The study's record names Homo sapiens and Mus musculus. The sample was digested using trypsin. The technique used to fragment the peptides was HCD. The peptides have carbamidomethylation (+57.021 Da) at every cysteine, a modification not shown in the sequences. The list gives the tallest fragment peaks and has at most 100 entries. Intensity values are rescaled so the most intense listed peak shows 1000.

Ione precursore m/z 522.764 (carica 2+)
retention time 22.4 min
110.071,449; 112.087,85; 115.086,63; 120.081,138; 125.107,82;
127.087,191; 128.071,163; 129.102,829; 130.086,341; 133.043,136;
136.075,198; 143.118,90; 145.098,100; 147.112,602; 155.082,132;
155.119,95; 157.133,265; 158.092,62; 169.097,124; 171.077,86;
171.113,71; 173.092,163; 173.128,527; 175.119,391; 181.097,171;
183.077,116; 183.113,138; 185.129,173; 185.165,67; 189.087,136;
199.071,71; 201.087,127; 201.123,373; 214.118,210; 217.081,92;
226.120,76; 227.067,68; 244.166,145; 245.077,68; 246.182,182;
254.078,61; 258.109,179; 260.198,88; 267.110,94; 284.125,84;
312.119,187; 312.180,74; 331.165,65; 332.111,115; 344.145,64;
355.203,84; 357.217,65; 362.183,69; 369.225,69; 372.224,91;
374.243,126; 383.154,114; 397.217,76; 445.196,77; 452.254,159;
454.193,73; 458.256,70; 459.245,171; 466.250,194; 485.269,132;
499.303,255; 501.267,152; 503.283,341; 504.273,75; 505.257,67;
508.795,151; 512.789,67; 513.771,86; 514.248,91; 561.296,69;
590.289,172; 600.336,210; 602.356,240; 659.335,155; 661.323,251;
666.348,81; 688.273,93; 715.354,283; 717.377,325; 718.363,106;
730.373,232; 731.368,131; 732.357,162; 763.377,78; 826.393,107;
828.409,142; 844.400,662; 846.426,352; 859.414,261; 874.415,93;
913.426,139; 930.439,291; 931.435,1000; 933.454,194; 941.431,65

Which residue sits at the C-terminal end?
Lysine, i.e. K.

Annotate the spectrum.
y1	147.11
y2	260.20
y7	844.40
y8	931.44
b2	201.12
b6	688.27
y1-H2O	129.10
y1-NH3	130.09
y7-H2O	826.39
y8-H2O	913.43
b2-H2O	183.11
a2	173.13
precursor-NH3++	514.25

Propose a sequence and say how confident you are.
LSDDEQPLK
Certainty: probable

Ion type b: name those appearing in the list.
b2 and b6.

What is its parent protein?
Ras association domain-containing protein 1 (Rassf1, Q99MK9, Mus musculus), residues 259 to 267.